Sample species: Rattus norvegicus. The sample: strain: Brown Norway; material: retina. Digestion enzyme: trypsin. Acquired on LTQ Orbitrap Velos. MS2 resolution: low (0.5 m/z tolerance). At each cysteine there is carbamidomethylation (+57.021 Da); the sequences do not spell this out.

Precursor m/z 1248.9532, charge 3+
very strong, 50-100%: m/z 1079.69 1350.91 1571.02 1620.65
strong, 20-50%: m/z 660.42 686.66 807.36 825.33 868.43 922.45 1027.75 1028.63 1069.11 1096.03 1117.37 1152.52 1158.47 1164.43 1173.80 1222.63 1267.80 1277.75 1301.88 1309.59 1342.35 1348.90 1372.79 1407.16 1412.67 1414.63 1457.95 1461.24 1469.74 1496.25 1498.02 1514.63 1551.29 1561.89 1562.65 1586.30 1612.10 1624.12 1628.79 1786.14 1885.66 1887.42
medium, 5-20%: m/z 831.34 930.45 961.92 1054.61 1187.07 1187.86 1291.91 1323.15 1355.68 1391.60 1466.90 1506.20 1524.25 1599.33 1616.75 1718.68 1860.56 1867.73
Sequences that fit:
1. YLEVVLNTLQQASQAQVDKSDFDMVDYLNELR	very strong, 99%
Modifications: none | Formula: C164H258N42O56S | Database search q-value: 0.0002 | Protein: Importin subunit beta-1 (Kpnb1, P52296) | Location: 730-761
Peaks accounted for: 807.36 y6, 831.34 b7, 922.45 y7, 930.45 y15(2+), 1028.63 b9-NH3, 1079.69 y18(2+), 1152.52 y9, 1173.80 b10, 1187.07 y20(2+), 1222.63 y21(2+), 1267.80 y10, 1277.75 y22-H2O(2+), 1301.88 b11, 1350.91 y23(2+), 1355.68 b12-NH3, 1372.79 b12, 1407.16 y24(2+), 1412.67 b25(2+), 1414.63 y11, 1457.95 y25(2+), 1469.74 b26(2+), 1514.63 y26(2+), 1551.29 b27(2+), 1571.02 y27(2+), 1616.75 y13, 1620.65 y28(2+), 1786.14 b31(2+)